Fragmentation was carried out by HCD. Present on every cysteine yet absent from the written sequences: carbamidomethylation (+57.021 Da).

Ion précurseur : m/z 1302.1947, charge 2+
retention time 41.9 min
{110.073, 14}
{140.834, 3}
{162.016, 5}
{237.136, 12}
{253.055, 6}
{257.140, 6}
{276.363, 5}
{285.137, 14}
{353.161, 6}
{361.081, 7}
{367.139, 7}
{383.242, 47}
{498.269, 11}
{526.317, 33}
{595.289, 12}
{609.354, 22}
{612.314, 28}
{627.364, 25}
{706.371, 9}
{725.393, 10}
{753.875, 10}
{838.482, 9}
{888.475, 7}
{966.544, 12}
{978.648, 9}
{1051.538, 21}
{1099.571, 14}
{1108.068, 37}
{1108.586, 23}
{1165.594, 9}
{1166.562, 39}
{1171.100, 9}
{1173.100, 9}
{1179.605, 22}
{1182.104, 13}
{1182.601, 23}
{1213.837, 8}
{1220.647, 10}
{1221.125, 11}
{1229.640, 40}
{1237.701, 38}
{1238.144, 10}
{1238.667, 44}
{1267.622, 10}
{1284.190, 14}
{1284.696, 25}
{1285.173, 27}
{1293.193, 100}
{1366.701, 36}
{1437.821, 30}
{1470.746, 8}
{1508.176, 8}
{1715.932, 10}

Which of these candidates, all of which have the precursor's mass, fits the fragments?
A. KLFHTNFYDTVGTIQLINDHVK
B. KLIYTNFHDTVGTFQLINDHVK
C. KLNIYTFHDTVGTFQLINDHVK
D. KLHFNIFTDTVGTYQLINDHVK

A. The matched b and y ions number 17 for A, 8 for B, 8 for C and 9 for D.

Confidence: very high, 99%
Fragment ions:
110.073	H immonium
237.136	internal-HV
257.140	internal-FH-CO
285.137	internal-FH
353.161	internal-HTN
367.139	internal-NDH
383.242	y3
498.269	y4
526.317	b4
595.289	y5-NH3
609.354	b5-H2O
612.314	y5
627.364	b5
725.393	y6
753.875	b13-H2O²⁺
838.482	y7
888.475	b7
966.544	y8
1051.538	b8
1108.068	y19²⁺
1166.562	b9
1171.100	b20-NH3²⁺
1173.100	y20-NH3²⁺
1179.605	b20²⁺
1229.640	y21-NH3²⁺
1237.701	y11
1238.144	y21²⁺
1267.622	b10
1293.193	precursor-H2O²⁺
1437.821	y13